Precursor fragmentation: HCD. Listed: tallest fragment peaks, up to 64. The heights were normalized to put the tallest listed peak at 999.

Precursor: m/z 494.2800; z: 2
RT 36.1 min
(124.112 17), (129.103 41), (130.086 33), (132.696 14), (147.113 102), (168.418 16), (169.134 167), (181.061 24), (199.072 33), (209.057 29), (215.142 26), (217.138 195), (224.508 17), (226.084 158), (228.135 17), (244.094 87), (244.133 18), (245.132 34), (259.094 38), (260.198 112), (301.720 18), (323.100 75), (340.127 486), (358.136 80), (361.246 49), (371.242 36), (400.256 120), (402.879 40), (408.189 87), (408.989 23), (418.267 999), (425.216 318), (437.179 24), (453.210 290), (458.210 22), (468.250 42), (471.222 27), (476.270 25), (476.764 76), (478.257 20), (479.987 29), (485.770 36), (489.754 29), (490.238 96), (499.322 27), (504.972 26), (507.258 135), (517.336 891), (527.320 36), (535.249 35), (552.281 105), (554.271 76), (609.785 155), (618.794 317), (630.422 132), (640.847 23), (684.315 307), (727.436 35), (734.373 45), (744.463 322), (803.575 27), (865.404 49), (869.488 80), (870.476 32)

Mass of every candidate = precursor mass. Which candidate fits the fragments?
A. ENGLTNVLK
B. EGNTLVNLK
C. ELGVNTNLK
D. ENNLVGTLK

D, i.e. ENNLVGTLK. Number of matched b and y ions: 4 for A, 2 for B, 2 for C and 10 for D.

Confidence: 99%
Marked peaks: 147.113 is y1, 260.198 is y2, 361.246 is y3, 418.267 is y4, 517.336 is y5, 630.422 is y6, 744.463 is y7, 244.094 is b2, 358.136 is b3, 471.222 is b4, 129.103 is y1-18, 130.086 is y1-17, 400.256 is y4-18, 499.322 is y5-18, 727.436 is y7-17, 226.084 is b2-18, 340.127 is b3-18, 453.210 is b4-18, 552.281 is b5-18, 485.770 is prec-17^2+, 215.142 is internal TL, 228.135 is internal NL